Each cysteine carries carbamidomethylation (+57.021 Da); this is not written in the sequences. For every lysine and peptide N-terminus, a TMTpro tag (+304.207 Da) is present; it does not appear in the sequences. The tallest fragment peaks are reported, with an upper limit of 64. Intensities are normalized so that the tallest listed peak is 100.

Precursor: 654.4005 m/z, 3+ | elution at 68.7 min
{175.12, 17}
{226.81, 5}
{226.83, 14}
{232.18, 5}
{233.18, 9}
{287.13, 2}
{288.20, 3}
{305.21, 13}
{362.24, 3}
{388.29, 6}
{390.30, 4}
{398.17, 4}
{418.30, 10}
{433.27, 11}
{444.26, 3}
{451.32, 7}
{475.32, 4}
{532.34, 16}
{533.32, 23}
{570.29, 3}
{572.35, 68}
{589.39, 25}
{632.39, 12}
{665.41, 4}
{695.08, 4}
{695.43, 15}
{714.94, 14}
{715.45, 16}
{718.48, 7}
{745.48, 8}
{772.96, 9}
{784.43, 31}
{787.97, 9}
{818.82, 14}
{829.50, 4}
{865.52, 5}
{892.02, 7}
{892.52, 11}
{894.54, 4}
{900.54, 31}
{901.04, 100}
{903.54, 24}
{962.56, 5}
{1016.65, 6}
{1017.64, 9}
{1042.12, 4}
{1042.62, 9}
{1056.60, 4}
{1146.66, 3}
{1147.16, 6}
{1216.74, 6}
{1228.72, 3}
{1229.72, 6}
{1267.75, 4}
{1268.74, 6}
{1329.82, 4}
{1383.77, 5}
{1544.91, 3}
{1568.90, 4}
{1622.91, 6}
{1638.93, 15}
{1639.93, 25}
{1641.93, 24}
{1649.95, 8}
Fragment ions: {"y1 +R": 175.12, "y2 +L": 288.20, "y5 +GQV": 572.35, "y7 +PD": 784.43, "y8 +K": 1216.74, "y9 +I": 1329.82, "y9²⁺": 665.41, "y10²⁺ +V": 714.94, "b1 +L": 418.30, "b2 +D": 533.32, "b3 +V": 632.39, "b4 +I": 745.48, "b5²⁺ +K": 589.39, "b7²⁺ +PD": 695.43, "b9²⁺ +GQ": 787.97, "a1": 390.30, "PDGQ internal": 398.17, "intact tag": 305.21, "y10²⁺ isotope": 715.45}
Ranked matches:
* LDVIKPDGQVLR 90%
Precursor error: -8.6 ppm; Explained intensity: 38%; Bond coverage: 9 of 11; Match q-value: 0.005; Residues whose order the peaks leave open: P6-D7, G8-Q9

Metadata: The digestion used trypsin. Measured on Orbitrap Fusion Lumos.